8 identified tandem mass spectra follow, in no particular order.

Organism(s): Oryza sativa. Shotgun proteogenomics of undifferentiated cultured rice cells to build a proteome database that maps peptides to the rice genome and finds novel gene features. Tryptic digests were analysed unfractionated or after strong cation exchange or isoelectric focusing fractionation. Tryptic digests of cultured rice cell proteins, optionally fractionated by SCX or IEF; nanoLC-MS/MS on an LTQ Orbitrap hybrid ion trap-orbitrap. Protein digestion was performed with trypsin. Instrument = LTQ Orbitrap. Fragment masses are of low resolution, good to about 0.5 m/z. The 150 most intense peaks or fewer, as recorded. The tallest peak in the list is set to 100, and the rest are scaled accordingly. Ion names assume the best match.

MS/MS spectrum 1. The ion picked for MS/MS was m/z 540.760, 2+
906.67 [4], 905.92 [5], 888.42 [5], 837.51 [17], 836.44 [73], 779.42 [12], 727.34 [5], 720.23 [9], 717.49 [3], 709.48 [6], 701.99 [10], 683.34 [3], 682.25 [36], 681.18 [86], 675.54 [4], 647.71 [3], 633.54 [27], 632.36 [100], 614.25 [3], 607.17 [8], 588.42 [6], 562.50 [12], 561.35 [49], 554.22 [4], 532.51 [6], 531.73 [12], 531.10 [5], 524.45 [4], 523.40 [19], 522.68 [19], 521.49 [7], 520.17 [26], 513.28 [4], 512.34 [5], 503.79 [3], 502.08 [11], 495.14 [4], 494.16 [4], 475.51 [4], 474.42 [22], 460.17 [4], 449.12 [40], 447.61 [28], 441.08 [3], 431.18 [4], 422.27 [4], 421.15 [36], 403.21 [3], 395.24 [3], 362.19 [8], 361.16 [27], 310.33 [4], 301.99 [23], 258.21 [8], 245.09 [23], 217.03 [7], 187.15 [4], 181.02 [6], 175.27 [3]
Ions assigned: [(361.16, "y2"), (561.35, "y4"), (632.36, "y5"), (779.42, "y6"), (836.44, "y7"), (245.09, "b2"), (301.99, "b3"), (449.12, "b4"), (520.17, "b5"), (607.17, "b6"), (720.23, "b7"), (614.25, "y5-H2O"), (431.18, "b4-H2O"), (888.42, "b8-H2O"), (217.03, "a2"), (474.42, "y3 or y8-H2O++"), (531.73, "parent-H2O++"), (362.19, "y2 isotope"), (562.50, "y4 isotope"), (633.54, "y5 isotope"), (837.51, "y7 isotope")]
Candidate: DEGFASLWR
Probability correct: 99%
Modified residues: none
Calculated mass: 1079.5036 Da

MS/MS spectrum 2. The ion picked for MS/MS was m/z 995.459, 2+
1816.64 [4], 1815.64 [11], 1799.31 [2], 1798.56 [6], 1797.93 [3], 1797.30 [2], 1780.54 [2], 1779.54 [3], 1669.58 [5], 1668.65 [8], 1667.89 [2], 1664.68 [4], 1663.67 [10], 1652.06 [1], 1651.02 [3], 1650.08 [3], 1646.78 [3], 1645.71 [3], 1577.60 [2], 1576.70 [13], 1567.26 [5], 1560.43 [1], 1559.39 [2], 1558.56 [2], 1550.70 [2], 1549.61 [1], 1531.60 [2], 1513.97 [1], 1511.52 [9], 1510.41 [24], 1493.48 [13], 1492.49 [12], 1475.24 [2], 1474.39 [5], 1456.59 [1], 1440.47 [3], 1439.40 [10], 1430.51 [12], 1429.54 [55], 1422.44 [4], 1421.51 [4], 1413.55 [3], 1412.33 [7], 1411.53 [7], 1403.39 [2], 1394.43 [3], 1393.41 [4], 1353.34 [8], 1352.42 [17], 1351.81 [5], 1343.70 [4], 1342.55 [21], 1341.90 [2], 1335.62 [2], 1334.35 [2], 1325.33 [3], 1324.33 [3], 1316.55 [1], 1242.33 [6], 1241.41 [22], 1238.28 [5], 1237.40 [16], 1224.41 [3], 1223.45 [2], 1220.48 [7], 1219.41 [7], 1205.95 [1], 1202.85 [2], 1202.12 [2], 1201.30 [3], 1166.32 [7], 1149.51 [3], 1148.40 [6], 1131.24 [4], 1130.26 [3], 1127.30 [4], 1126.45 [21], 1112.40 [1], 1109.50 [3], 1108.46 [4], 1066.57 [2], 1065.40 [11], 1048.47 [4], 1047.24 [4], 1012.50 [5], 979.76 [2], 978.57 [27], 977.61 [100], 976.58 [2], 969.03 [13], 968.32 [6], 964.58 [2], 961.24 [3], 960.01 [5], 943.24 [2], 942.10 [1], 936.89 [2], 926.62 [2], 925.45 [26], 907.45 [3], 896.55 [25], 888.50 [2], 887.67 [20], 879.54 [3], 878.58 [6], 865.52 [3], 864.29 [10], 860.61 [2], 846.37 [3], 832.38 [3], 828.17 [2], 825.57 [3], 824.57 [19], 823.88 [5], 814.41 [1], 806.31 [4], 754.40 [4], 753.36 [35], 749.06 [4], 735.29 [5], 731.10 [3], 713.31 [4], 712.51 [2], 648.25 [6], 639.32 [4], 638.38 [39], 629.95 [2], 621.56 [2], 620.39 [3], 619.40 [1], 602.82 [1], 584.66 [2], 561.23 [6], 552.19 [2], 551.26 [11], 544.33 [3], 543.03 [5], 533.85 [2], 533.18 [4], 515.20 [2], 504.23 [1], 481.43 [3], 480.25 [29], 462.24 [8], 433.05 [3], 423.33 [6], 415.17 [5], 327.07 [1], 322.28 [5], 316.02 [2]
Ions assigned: [(322.28, "y2"), (423.33, "y3"), (480.25, "y4"), (551.26, "y5"), (638.38, "y6"), (753.36, "y7"), (824.57, "y8"), (925.45, "y9"), (1012.50, "y10"), (1126.45, "y11"), (1241.41, "y12"), (1342.55, "y13"), (1429.54, "y14"), (1576.70, "y15"), (1663.67, "y16"), (896.55, "y17++"), (561.23, "b5"), (648.25, "b6"), (864.29, "b8"), (1065.40, "b10"), (1237.40, "b12"), (1352.42, "b13"), (1439.40, "b14"), (1510.41, "b15"), (1668.65, "b17"), (1815.64, "b18"), (462.24, "y4-H2O"), (735.29, "y7-H2O"), (806.31, "y8-H2O"), (907.45, "y9-H2O"), (1108.46, "y11-H2O"), (1223.45, "y12-H2O"), (1224.41, "y12-NH3"), (1558.56, "y15-H2O"), (1645.71, "y16-H2O"), (544.33, "b5-NH3"), (846.37, "b8-H2O"), (1148.40, "b11-H2O"), (1219.41, "b12-H2O"), (1220.48, "b12-NH3"), (1335.62, "b13-NH3"), (1421.51, "b14-H2O"), (1492.49, "b15-H2O"), (1493.48, "b15-NH3"), (481.43, "y4 isotope"), (552.19, "y5 isotope"), (639.32, "y6 isotope"), (754.40, "y7 isotope"), (825.57, "y8 isotope"), (926.62, "y9 isotope"), (1066.57, "b10 isotope"), (1127.30, "y11 isotope"), (1238.28, "b12 isotope"), (1242.33, "y12 isotope"), (1343.70, "y13 isotope"), (1353.34, "b13 isotope"), (1430.51, "y14 isotope"), (1440.47, "b14 isotope"), (1511.52, "b15 isotope"), (1559.39, "y15-H2O isotope"), (1577.60, "y15 isotope"), (1664.68, "y16 isotope"), (1669.58, "b17 isotope"), (1816.64, "b18 isotope")]
Candidate: VVQSFSTDNSTADSAGTFR
Probability correct: 99%
Modified residues: none
Calculated mass: 1988.9076 Da

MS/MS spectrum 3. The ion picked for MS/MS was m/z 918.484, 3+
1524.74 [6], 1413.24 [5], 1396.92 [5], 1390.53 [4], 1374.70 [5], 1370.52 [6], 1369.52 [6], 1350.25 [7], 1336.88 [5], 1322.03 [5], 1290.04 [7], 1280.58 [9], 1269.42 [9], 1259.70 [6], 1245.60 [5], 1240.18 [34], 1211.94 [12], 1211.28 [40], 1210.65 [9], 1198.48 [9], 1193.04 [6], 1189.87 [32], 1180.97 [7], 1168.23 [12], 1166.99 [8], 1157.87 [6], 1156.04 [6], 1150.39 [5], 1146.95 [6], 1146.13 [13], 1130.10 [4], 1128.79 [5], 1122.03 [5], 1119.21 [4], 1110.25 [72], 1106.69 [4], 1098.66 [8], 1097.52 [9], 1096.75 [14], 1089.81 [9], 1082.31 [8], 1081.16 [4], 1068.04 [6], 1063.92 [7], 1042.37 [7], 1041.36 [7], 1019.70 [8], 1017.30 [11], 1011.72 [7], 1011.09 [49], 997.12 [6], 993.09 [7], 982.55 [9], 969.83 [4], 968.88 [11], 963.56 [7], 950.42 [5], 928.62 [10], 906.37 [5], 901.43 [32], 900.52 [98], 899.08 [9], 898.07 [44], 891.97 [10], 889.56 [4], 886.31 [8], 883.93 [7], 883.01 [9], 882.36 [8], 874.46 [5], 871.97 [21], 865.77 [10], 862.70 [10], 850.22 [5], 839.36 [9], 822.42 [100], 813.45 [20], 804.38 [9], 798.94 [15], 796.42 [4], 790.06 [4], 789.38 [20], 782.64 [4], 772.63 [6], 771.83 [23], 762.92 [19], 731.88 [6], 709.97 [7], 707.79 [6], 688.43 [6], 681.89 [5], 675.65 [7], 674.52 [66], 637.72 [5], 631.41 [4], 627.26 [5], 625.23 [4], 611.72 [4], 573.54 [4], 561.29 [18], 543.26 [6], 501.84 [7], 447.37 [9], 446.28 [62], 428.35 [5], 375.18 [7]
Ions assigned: [(446.28, "y4"), (1017.30, "y9"), (1146.13, "y10"), (771.83, "y14++"), (822.42, "y15++"), (871.97, "y16++"), (928.62, "y17++"), (798.94, "b7"), (898.07, "b8"), (1011.09, "b9"), (1110.25, "b10"), (1211.28, "b11"), (804.38, "b15++"), (982.55, "b18++"), (1096.75, "b20++"), (1189.87, "b22++"), (1240.18, "b23++"), (1290.04, "b24++"), (862.70, "y16-H2O++"), (968.88, "y18-H2O++"), (1089.81, "y20-H2O++"), (1211.94, "y22-H2O++"), (1082.31, "a10"), (447.37, "y4 isotope"), (899.08, "b8 isotope"), (1146.95, "y10 isotope")]
Candidate: IAQMIIEVIVTPEVAEVEDLDATVR
Probability correct: 99%
Modified residues: none
Calculated mass: 2752.4568 Da

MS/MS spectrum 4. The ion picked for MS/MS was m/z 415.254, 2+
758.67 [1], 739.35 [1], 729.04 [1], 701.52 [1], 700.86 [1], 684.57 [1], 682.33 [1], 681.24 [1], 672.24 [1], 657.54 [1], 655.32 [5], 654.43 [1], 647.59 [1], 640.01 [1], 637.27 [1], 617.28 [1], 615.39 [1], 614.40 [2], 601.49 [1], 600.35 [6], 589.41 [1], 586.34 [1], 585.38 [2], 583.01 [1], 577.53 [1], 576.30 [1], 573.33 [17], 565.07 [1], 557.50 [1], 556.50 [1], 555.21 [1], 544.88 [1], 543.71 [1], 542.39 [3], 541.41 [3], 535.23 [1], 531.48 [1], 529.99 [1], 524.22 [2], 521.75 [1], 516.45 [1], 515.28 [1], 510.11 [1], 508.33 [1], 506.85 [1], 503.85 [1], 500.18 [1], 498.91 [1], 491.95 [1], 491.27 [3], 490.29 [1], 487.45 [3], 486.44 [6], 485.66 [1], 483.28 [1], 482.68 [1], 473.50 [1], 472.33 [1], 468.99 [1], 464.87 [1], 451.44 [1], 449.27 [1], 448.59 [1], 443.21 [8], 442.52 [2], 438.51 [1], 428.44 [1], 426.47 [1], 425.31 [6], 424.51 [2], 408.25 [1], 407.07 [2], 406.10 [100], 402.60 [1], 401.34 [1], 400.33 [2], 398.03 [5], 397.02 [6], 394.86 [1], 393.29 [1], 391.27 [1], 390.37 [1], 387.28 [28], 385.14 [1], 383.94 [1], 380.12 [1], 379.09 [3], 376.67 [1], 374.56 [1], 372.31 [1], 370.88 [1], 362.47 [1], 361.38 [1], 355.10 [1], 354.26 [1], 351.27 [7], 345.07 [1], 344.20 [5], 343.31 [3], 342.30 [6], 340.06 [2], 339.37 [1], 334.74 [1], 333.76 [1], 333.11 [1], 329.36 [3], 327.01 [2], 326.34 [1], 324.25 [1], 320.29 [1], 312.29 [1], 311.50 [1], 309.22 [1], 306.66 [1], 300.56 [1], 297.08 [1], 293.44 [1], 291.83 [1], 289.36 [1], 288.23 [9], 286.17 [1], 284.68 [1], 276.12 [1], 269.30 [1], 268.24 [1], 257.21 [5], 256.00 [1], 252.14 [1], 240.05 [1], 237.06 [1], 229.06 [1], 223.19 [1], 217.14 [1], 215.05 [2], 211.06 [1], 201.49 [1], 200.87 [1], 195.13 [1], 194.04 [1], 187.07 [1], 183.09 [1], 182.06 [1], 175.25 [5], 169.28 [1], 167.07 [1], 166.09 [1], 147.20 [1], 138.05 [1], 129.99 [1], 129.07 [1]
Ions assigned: [(175.25, "y1"), (288.23, "y2"), (387.28, "y3"), (486.44, "y4"), (573.33, "y5"), (351.27, "y6++"), (257.21, "b3"), (344.20, "b4"), (443.21, "b5"), (655.32, "b7"), (425.31, "b5-H2O"), (406.10, "parent-H2O++"), (426.47, "b5-H2O isotope"), (487.45, "y4 isotope")]
Candidate: AGQSVVLR
Probability correct: 99%
Modified residues: none
Calculated mass: 828.4818 Da

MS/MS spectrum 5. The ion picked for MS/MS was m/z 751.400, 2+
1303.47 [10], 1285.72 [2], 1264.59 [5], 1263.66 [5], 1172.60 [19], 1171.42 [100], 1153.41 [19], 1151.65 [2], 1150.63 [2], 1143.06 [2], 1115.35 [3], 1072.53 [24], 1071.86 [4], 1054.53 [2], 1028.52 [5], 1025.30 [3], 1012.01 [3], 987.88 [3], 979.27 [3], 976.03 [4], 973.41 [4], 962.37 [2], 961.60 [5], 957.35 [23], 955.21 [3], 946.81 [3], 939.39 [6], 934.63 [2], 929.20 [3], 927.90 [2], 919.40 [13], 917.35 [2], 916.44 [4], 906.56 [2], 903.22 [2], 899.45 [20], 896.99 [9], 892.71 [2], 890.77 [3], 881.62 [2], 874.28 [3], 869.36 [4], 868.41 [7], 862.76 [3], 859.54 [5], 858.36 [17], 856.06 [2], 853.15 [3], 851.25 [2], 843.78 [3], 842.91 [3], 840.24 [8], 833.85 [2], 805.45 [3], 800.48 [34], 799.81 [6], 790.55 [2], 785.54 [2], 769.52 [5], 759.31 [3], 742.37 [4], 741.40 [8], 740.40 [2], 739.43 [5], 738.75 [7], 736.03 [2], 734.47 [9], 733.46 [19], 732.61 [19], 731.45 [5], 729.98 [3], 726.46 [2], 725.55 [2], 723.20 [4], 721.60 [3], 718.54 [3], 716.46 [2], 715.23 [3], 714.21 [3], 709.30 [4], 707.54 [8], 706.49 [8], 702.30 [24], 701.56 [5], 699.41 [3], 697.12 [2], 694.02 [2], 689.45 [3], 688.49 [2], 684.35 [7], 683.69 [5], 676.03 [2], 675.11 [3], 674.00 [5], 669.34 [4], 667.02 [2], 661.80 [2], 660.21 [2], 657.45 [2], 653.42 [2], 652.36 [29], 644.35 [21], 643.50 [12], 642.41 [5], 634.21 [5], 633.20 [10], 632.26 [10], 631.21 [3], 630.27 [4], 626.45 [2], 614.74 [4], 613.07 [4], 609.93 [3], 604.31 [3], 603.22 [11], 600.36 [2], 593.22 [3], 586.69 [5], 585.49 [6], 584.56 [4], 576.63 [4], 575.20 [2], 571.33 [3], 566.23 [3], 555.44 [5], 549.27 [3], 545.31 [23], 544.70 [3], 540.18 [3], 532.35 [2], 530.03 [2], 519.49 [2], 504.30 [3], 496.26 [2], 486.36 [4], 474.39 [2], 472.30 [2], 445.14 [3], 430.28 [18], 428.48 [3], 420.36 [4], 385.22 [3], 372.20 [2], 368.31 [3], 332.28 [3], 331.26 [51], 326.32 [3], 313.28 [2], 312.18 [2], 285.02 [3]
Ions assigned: [(331.26, "y3"), (430.28, "y4"), (545.31, "y5"), (644.35, "y6"), (800.48, "y8"), (899.45, "y9"), (1028.52, "y10"), (1172.60, "y12"), (652.36, "y13++"), (603.22, "b6"), (702.30, "b7"), (759.31, "b8"), (858.36, "b9"), (957.35, "b10"), (1072.53, "b11"), (1171.42, "b12"), (643.50, "y13-H2O++"), (312.18, "b3-H2O"), (684.35, "b7-H2O"), (741.40, "b8-H2O"), (1054.53, "b11-H2O"), (604.31, "b6 isotope"), (859.54, "b9 isotope")]
Candidate: VVMGSEVGVVDVPSK
Probability correct: 99%
Modified residues: none
Calculated mass: 1500.7858 Da

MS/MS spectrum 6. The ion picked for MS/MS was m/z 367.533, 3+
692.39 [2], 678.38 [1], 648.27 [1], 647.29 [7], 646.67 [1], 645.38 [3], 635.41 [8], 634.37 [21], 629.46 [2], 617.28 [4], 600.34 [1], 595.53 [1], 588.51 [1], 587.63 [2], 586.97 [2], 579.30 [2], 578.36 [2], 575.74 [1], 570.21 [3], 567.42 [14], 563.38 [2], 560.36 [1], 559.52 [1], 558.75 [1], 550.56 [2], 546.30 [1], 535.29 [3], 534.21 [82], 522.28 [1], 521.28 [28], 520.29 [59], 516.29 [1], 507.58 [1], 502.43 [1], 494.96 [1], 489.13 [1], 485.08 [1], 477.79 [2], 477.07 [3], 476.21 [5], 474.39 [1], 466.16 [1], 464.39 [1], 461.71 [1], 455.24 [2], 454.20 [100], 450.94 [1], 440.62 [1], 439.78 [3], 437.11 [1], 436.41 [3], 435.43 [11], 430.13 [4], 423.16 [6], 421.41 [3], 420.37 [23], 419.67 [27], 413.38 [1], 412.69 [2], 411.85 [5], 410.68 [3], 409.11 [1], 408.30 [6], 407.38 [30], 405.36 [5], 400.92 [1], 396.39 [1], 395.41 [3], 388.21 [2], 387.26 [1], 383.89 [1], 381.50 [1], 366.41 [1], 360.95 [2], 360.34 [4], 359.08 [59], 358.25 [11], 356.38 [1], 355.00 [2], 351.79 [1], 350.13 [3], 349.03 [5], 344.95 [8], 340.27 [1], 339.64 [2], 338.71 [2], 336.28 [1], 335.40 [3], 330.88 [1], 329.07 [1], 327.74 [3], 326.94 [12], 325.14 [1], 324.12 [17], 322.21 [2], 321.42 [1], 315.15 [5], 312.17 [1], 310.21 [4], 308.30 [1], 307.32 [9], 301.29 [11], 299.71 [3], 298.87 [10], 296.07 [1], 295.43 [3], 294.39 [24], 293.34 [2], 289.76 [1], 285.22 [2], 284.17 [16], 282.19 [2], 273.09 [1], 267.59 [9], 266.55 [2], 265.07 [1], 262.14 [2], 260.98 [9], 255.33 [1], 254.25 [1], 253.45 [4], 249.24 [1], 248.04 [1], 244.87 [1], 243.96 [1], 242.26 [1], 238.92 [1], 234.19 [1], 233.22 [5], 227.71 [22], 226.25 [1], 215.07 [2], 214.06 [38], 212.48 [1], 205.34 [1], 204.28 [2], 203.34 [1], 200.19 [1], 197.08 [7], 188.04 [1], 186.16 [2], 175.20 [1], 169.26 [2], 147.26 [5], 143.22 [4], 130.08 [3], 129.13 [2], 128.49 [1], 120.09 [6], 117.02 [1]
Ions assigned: [(147.26, "y1"), (307.32, "y2"), (454.20, "y3"), (227.71, "y3++"), (567.42, "y4"), (284.17, "y4++"), (405.36, "b3"), (534.21, "b4"), (267.59, "b4++"), (647.29, "b5"), (324.12, "b5++"), (214.06, "a2"), (120.09, "imm. F"), (455.24, "y3 isotope"), (535.29, "b4 isotope"), (648.27, "b5 isotope")]
Candidate: KLYELFC[+57.0215]K
Probability correct: 95%
Modified residues: carbamidomethylation on C7
Calculated mass: 1099.5736 Da

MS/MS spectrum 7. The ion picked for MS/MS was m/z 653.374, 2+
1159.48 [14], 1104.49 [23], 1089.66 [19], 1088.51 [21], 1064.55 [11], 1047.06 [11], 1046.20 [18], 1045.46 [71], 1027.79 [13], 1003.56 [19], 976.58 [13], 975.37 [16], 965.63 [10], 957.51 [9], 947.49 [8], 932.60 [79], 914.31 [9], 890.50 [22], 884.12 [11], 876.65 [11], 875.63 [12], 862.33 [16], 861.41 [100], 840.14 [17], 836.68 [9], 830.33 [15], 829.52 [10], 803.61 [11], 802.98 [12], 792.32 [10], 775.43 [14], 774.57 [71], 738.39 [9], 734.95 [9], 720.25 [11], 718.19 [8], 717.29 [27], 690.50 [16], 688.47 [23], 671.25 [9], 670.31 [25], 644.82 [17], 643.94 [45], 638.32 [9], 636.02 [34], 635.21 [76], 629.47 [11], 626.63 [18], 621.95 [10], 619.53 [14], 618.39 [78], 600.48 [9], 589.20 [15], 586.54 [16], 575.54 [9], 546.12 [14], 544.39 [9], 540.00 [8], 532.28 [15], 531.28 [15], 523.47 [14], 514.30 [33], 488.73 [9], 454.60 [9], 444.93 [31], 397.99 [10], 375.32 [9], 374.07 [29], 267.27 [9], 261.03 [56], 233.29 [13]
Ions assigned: [(531.28, "y5"), (618.39, "y6"), (717.29, "y7"), (774.57, "y8"), (861.41, "y9"), (932.60, "y10"), (1045.46, "y11"), (523.47, "y11++"), (261.03, "b2"), (374.07, "b3"), (444.93, "b4"), (589.20, "b6"), (688.47, "b7"), (975.37, "b10"), (1088.51, "b11"), (1159.48, "b12"), (670.31, "b7-H2O"), (957.51, "b10-H2O"), (643.94, "parent-H2O++"), (619.53, "y6 isotope"), (671.25, "b7-H2O isotope"), (718.19, "y7 isotope"), (862.33, "y9 isotope")]
Candidate: LFLASGVSEAIAK
Probability correct: 99%
Modified residues: none
Calculated mass: 1304.7340 Da

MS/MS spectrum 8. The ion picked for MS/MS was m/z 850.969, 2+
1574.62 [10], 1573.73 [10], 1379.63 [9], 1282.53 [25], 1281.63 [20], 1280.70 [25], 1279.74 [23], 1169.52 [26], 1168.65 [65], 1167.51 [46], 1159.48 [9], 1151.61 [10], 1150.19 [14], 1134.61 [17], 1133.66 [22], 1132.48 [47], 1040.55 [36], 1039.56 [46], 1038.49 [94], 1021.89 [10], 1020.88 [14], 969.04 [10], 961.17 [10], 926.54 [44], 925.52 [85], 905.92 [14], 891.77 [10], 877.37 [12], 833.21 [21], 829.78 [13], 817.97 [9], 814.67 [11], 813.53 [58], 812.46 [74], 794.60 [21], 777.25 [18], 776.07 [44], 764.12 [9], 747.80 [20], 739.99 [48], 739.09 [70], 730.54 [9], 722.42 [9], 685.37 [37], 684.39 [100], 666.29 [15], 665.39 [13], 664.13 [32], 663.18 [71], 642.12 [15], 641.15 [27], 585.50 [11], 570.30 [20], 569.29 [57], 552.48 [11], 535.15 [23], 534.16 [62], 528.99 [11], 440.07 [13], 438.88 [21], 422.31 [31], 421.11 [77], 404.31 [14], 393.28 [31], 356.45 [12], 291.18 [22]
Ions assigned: [(291.18, "y3"), (569.29, "y5"), (684.39, "y6"), (812.46, "y7"), (925.52, "y8"), (1038.49, "y9"), (1167.51, "y10"), (1280.70, "y11"), (1379.63, "y12"), (739.09, "y13++"), (421.11, "b4"), (534.16, "b5"), (663.18, "b6"), (1132.48, "b10"), (1279.74, "b11"), (666.29, "y6-H2O"), (393.28, "a4"), (404.31, "b4-NH3 or y4-H2O"), (535.15, "b5 isotope"), (570.30, "y5 isotope"), (664.13, "b6 isotope"), (685.37, "y6 isotope"), (926.54, "y8 isotope"), (1039.56, "y9 isotope"), (1133.66, "b10 isotope"), (1281.63, "y11 isotope")]
Candidate: [-17.0265]-QLPVLELLKDFMSGK
Probability correct: 99%
Modified residues: cyclisation to pyroglutamate on the N-terminus
Calculated mass: 1699.9219 Da